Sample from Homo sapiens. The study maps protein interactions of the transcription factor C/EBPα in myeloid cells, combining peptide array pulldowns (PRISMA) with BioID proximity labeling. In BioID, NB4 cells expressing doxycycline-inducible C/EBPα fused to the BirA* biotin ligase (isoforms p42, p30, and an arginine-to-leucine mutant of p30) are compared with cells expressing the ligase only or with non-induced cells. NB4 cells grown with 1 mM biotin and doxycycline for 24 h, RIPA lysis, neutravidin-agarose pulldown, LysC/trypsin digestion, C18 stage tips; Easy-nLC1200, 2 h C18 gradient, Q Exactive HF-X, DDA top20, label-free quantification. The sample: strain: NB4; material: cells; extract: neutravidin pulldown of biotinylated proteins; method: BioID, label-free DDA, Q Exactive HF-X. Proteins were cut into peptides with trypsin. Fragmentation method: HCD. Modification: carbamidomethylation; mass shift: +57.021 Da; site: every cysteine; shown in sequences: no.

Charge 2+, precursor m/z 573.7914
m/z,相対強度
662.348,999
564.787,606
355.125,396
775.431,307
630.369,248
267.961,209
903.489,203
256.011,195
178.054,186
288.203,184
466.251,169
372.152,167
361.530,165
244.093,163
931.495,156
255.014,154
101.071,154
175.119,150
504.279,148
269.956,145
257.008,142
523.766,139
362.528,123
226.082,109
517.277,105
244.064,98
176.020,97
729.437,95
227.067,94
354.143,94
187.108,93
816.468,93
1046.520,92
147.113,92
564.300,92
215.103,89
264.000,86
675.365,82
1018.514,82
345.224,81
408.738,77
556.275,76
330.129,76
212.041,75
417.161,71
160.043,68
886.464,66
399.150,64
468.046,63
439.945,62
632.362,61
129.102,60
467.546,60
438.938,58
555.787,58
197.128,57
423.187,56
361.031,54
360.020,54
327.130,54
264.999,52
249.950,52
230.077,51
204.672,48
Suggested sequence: QDQISASELR - confident, 99%
Elemental formula: C46H79N15O19
Calculated monoisotopic mass: 1145.5677 Da
Precursor error: +0.5 ppm
Bond coverage: 7 of 9
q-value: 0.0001
Protein: Zinc finger protein 292 (ZNF292, O60281)
Position in protein: 902-911
Species: Homo sapiens
Peaks accounted for:
a1+ 101.071
y1+ 175.119
b2-H2O+ 226.082
b2-NH3+ 227.067
b2+ 244.093
y2+ 288.203
b3-H2O+ 354.143
b3-NH3+ 355.125
b3+ 372.152
y4+ 504.279
precursor-H2O++ 564.787
y6+ 662.348
y7+ 775.431
y8-NH3+ 886.464
y8+ 903.489
y9+ 1018.514